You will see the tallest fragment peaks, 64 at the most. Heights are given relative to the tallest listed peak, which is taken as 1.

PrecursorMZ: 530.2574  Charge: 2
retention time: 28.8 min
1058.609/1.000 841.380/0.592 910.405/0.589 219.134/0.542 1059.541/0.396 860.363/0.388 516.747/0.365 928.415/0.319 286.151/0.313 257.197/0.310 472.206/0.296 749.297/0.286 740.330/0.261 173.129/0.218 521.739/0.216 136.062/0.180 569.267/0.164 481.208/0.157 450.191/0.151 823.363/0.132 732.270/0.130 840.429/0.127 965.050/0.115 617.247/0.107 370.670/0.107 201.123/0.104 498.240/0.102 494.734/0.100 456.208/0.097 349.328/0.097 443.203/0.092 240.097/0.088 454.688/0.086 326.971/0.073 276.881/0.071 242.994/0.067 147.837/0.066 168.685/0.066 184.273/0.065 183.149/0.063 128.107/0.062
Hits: {"REPGENGTSL": "secure, 99%"}
Modifications: none
Monoisotopic mass: 1058.4993 Da
Intensity explained: 38%
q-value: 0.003
Observed mass: 1058.500 Da
Order not shown by the fragments: R1-E2, P3-E5, N6-G7
Labelled peaks: y2-18 (201.123), y2 (219.134), b2 (286.151), b7^2 (370.670), parent-17^2 (521.739), b5 (569.267), b7 (740.330), b8-18 (823.363), b8 (841.380), b9-18 (910.405), b9 (928.415)

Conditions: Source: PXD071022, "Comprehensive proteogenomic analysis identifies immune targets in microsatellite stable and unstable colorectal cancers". Derived from Homo sapiens. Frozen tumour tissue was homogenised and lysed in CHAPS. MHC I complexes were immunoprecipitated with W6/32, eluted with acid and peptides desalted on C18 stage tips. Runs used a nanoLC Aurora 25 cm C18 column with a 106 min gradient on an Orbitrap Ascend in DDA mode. Sample conditions: material: primary tumor tissue (colon); clinical group: colorectal adenocarcinoma; extract: HLA class I peptides (W6/32 immunoprecipitation). No protease step here; the peptides were measured undigested. Recorded on Orbitrap Ascend.